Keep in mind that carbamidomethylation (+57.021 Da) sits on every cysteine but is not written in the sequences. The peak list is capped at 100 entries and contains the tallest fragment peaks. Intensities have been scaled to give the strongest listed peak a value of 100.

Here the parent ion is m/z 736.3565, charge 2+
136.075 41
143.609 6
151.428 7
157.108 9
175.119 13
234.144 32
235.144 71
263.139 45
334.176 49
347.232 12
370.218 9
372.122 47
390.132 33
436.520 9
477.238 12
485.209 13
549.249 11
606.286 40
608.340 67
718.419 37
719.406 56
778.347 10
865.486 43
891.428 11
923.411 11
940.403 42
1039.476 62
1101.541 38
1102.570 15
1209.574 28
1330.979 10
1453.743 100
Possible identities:
1. YVAVVNNYGDTEK | fairly high, 90%
Molecular formula: C65H98N16O23; Theoretical neutral mass: 1470.6991 Da; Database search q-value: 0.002; Organism: Trichoplusia ni; Measured neutral mass: 1470.698 Da
Matched peaks: 136.075 imm Y, 235.144 a2, 263.139 b2, 334.176 b3, 549.249 y5, 940.403 y8, 1039.476 y9, 1209.574 y11

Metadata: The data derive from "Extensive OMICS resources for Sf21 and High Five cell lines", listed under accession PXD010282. The study's record names Spodoptera frugiperda and Trichoplusia ni. The sample: strain: High Five; material: cells; extract: tryptic peptides, high pH reversed-phase prefractionated; method: MaxQuant Andromeda peak list, HCD FTMS. The enzyme used for digestion was trypsin. These are deconvoluted peaks, so an ion of higher charge, the precursor included, can appear at its 1+ m/z.